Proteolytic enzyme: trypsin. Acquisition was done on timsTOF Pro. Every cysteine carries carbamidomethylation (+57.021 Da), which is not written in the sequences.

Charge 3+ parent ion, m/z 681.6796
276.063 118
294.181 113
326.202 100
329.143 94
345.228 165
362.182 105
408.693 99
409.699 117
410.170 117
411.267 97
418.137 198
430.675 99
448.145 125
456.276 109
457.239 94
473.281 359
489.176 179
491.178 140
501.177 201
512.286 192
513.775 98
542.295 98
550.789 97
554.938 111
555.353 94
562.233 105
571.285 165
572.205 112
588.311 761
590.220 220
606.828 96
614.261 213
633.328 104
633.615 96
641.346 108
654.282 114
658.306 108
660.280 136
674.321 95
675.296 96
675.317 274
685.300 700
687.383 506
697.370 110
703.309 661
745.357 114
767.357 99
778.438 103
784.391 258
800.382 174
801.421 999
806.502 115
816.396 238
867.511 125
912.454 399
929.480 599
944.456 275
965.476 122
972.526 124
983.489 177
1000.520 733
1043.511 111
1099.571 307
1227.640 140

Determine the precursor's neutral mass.
2042.017 Da [(m/z − 1.00728) × 3].

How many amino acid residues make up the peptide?
19 residues long.

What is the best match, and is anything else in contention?
AACDATLLQVAQNVDQIGR (prob. 0.99)

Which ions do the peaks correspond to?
[(345.23, "y3 +IGR"), (473.28, "y4 +Q"), (588.31, "y5 +D"), (687.38, "y6 +V"), (801.42, "y7 +N"), (929.48, "y8 +Q"), (1000.52, "y9 +A"), (1099.57, "y10 +V"), (1227.64, "y11 +Q"), (418.14, "b4"), (489.18, "b5 +A"), (590.22, "b6 +T"), (703.31, "b7 +L"), (816.40, "b8 +L"), (944.46, "b9 +Q"), (1043.51, "b10 +V"), (571.29, "y5-NH3"), (784.39, "y7-NH3"), (912.45, "y8-NH3"), (983.49, "y9-NH3"), (572.21, "b6-H2O"), (685.30, "b7-H2O"), (562.23, "a6"), (675.32, "a7"), (276.06, "internal CD"), (329.14, "internal NVD")]

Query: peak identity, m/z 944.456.
Ion: b9. m/z: 944.456. Corresponds to the first 9 residues (AACDATLLQ), charge 1+.

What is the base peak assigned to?
m/z 801.421: y7, the last 7 residues (NVDQIGR), charge 1+.